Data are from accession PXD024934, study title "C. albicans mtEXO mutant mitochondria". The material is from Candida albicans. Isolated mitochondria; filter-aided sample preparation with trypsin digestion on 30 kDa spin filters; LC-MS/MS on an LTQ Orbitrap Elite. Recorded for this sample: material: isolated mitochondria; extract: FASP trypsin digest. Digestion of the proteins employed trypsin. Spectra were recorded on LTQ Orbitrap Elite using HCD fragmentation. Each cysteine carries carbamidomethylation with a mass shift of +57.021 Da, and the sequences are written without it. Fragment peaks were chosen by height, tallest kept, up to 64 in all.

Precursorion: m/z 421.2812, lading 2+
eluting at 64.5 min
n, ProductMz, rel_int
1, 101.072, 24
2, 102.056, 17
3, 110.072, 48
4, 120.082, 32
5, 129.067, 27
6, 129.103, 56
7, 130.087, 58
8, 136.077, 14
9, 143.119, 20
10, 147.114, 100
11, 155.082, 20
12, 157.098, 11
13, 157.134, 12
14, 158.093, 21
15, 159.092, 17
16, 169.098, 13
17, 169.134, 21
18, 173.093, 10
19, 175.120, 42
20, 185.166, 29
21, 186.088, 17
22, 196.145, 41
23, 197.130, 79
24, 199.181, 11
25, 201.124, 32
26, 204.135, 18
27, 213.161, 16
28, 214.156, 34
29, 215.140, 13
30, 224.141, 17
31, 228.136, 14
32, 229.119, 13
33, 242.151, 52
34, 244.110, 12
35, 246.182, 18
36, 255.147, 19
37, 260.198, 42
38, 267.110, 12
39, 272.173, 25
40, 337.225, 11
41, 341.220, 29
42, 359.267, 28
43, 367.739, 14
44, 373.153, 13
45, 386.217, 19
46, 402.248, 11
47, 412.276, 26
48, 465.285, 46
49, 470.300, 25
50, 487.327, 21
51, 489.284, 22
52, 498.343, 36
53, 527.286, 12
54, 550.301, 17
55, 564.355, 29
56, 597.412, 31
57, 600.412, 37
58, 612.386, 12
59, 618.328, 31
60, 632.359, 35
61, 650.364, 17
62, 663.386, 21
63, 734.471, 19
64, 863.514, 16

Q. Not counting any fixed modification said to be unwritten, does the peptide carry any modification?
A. Negative.

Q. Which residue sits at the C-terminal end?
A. Lysine, written K.

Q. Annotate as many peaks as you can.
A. y1 147.11, y2 260.20, y3 359.27, y4 487.33, y5 600.41, b2 242.15, y1-H2O 129.10, y1-NH3 130.09, y4-NH3 470.30, b2-H2O 224.14, b3-H2O 337.23, b4-H2O 465.29, b5-H2O 564.36, a1 101.07, a2 214.16, precursor-H2O^2 412.28, int. LQV 341.22

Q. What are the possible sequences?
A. QILQVLK [99%]

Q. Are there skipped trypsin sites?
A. No site was missed.

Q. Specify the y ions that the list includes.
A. y1, y2, y3, y4 and y5.